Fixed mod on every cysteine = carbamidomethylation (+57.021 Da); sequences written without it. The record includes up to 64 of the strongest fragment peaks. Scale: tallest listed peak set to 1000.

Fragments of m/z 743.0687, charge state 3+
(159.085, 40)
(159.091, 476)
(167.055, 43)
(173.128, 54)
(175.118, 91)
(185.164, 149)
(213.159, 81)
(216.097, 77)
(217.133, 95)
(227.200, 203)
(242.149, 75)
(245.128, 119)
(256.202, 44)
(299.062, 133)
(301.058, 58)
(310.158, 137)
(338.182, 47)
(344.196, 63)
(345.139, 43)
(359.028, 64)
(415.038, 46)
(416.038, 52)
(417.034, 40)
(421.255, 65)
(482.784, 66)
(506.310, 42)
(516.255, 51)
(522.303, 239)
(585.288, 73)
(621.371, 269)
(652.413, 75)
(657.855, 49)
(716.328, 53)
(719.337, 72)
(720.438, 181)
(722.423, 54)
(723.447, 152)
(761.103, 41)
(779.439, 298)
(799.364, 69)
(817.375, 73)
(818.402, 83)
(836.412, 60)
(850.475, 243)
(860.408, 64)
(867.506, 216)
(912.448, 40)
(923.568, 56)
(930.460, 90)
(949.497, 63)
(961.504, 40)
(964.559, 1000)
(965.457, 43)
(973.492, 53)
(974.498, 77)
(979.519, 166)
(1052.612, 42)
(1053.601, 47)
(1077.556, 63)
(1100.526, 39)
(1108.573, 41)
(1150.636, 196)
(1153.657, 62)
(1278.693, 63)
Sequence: IVGGSYTSALQWPFVVAIYR (confidence 0.99)
PTMs: none
Molecular formula: C107H159N25O27
Calculated mass: 2226.1837 Da
Precursor error: +0.2 ppm
Cleavages seen: 12 of 19
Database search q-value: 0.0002
Taxon: Drosophila melanogaster
Explained peaks: imm(W) at 159.09, y1 at 175.12, a2 at 185.16, b2 at 213.16, int. PF-CO at 217.13, int. LQ at 242.15, int. PF at 245.13, y2 at 338.18, int. PFV at 344.20, y8++ at 482.78, y4 at 522.30, y5 at 621.37, y6 at 720.44, b9-H2O at 818.40, b9 at 836.41, y7-NH3 at 850.48, y7 at 867.51, b10 at 949.50, y8 at 964.56, y17++ at 979.52, b11 at 1077.56, y9 at 1150.64, y10 at 1278.69
Likely co-fragmented peptide: KACNCLLLKVNQIGTVTESIAAHLLAK/4 at m/z 742.16, with y6 at 652.41, y7 at 723.45, b7 at 860.41, y9 at 923.57, b8 at 973.49, y10 at 1052.61, y11 at 1153.66

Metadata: The sample is from Drosophila melanogaster. Conditions of this sample: material: ovary; extract: streptavidin-enriched biotinylated peptides. The proteins underwent trypsin digestion. Instrument and fragmentation method: Orbitrap Eclipse, HCD.